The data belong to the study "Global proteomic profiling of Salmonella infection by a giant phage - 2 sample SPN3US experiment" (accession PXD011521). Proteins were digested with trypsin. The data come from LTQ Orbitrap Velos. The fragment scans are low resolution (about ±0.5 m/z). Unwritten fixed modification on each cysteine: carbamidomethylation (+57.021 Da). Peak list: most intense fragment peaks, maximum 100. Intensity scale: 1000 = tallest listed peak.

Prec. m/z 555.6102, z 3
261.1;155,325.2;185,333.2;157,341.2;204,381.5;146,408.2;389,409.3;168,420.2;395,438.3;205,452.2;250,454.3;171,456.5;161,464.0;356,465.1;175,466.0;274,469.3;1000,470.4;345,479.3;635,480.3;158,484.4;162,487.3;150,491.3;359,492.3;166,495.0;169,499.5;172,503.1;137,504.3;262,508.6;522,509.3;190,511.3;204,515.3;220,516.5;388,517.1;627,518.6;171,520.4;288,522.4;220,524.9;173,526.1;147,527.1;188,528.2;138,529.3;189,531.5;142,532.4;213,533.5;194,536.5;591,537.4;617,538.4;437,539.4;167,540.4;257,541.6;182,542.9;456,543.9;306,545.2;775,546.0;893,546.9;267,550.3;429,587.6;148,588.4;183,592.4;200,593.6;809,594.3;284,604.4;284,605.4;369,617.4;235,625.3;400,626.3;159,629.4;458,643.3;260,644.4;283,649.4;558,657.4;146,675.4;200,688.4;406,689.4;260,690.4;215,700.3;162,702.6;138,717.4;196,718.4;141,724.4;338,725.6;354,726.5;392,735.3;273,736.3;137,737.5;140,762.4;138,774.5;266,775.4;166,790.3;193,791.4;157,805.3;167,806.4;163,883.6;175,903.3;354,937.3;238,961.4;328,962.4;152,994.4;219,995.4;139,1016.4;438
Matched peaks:
y5 479.3
y7 649.4
b11++ 508.6
b14++ 629.4
b11 1016.4
y6 550.3
y4 408.2
b10 903.3
y10++ 466.0
b8 735.3
b10++ 452.2
y5 isotope 480.3
y3 261.1
y8 762.4
b8 isotope 736.3
Possible sequences:
#1 AGATSEM(+15.99)APALVAAFGGK [high]
Mods: oxidation on M7
Calculated monoisotopic mass: 1663.8240 Da
Mass error: -9.1 ppm
Bonds covered: 7 of 17
Neutral mass: 1663.809 Da